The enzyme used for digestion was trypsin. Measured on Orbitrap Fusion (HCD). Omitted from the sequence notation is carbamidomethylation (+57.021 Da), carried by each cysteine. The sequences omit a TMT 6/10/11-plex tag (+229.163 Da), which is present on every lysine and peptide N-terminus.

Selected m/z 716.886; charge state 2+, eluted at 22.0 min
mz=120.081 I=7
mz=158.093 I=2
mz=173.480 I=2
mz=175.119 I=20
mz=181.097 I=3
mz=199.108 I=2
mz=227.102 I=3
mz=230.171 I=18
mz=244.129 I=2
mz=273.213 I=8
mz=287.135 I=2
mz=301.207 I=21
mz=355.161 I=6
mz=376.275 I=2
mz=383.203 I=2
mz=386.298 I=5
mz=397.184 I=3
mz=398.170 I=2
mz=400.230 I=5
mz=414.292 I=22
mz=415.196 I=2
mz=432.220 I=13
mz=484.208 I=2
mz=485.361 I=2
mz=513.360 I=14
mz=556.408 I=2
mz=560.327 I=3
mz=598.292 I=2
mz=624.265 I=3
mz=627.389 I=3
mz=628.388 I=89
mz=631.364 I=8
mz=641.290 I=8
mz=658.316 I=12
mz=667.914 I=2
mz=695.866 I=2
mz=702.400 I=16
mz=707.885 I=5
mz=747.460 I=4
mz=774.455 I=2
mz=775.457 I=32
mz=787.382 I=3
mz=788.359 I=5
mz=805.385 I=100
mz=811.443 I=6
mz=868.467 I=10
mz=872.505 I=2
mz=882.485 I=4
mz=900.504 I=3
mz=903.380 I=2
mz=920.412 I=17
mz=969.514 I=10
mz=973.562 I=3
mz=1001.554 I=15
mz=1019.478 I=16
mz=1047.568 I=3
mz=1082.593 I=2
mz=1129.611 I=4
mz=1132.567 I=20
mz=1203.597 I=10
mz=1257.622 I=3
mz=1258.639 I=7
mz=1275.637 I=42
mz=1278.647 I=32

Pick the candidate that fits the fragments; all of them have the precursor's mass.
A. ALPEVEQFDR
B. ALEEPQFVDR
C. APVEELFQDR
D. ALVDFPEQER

D, ALVDFPEQER.

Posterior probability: 0.99
Identified fragments:
mz,ion
120.08,imm. F
158.09,y1-NH3
175.12,y1
199.11,PE-CO internal
227.10,PE internal
230.17,whole tag
273.21,a1
287.14,y2-NH3
301.21,b1
355.16,PEQ internal
386.30,a2
414.29,b2
415.20,y3-NH3
432.22,y3
484.21,PEQE internal
485.36,a3
513.36,b3
628.39,b4
641.29,y5-NH3
658.32,y5
707.89,p-H2O 2+
747.46,a5
775.46,b5
788.36,y6-NH3
805.39,y6
872.51,b6
903.38,y7-NH3
920.41,y7
973.56,a7
1001.55,b7
1019.48,y8
1129.61,b8
1132.57,y9